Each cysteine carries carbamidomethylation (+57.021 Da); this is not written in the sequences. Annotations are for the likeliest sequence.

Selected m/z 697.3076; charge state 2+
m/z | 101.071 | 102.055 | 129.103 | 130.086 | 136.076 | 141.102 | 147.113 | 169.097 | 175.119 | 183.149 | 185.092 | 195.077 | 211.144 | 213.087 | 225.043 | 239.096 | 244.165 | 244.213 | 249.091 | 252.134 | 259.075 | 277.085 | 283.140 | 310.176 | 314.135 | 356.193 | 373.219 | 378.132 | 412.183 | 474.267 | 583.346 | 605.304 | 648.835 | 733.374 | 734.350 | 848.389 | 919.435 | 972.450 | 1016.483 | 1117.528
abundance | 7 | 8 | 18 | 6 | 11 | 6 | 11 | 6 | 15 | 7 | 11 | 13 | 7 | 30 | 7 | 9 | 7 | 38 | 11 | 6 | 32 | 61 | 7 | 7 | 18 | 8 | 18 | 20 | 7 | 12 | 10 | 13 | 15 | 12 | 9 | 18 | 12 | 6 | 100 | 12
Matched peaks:
  175.119 y1
  373.219 y3
  474.267 y4
  605.304 y5
  734.350 y6
  848.389 y7
  919.435 y8
  1016.483 y9
  1117.528 y10
  277.085 b2
  378.132 b3
  356.193 y3-NH3
  213.087 b2-CH4SO
  259.075 b2-H2O
  314.135 b3-CH4SO
  249.091 a2
  141.102 internal PA-CO
  169.097 internal PA
  283.140 internal PAN
  412.183 internal PANE
  102.055 Imm-E
Suggested sequence: M[Oxidation]ETPANEMTPTR
Probability: 99%
Other candidates: none
Mods: oxidation on M1
Backbone bonds with an ion: 9 of 11
Protein: Cytosol aminopeptidase (LAP3, P28838)
Position in protein: 203-214
Organism: Homo sapiens
Observed mass: 1392.601 Da

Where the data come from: The material is from Homo sapiens. Experimental condition: material: primary macrophages; treatment: influenza A virus infection (H3N2 Udorn); time: 6 h; extract: phosphopeptide enrichment (iron affinity); method: Q Exactive positive DDA top10 HCD, 110 min gradient. Fragmentation by HCD.